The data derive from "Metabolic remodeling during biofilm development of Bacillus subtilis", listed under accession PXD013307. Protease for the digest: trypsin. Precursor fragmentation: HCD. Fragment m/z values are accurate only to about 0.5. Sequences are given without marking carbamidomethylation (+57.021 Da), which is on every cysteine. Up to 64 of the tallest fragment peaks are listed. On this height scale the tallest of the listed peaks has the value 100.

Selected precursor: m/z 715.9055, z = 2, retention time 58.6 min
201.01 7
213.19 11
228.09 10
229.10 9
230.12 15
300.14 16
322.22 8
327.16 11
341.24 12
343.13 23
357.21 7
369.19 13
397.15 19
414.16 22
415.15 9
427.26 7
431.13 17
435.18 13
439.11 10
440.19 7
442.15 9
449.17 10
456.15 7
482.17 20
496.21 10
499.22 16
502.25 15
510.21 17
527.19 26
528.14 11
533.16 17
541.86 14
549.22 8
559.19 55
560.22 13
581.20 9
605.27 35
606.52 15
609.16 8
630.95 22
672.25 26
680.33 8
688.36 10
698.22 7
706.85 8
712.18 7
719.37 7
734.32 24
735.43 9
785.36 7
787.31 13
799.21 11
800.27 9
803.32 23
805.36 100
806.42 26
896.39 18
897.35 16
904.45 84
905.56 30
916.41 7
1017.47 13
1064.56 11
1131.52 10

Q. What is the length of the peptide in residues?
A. It has 13 residues.

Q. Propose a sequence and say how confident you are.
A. ALDNLVAEGLLFR
Chance of being right: 99%

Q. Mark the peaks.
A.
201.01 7 ?
213.19 11 ?
228.09 10 ?
229.10 9 ?
230.12 15 ?
300.14 16 b3
322.22 8 y2
327.16 11 ?
341.24 12 ?
343.13 23 ?
357.21 7 ?
369.19 13 ?
397.15 19 b4-NH3
414.16 22 b4
415.15 9 ?
427.26 7 ?
431.13 17 ?
435.18 13 y3
439.11 10 ?
440.19 7 ?
442.15 9 ?
449.17 10 ?
456.15 7 ?
482.17 20 ?
496.21 10 ?
499.22 16 a5
502.25 15 ?
510.21 17 b5-NH3
527.19 26 b5
528.14 11 b5 isotope
533.16 17 ?
541.86 14 ?
549.22 8 ?
559.19 55 ?
560.22 13 ?
581.20 9 ?
605.27 35 y5
606.52 15 ?
609.16 8 b6-NH3
630.95 22 ?
672.25 26 ?
680.33 8 ?
688.36 10 ?
698.22 7 ?
706.85 8 prec-H2O++
712.18 7 ?
719.37 7 ?
734.32 24 y6
735.43 9 y6 isotope
785.36 7 ?
787.31 13 ?
799.21 11 ?
800.27 9 ?
803.32 23 ?
805.36 100 y7
806.42 26 y7 isotope
896.39 18 ?
897.35 16 ?
904.45 84 y8
905.56 30 y8 isotope
916.41 7 ?
1017.47 13 y9
1064.56 11 ?
1131.52 10 y10

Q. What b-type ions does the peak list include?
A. b3, b4 and b5.

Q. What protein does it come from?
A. HTH-type transcriptional regulator GmuR (gmuR, O05509), residues 46 to 58.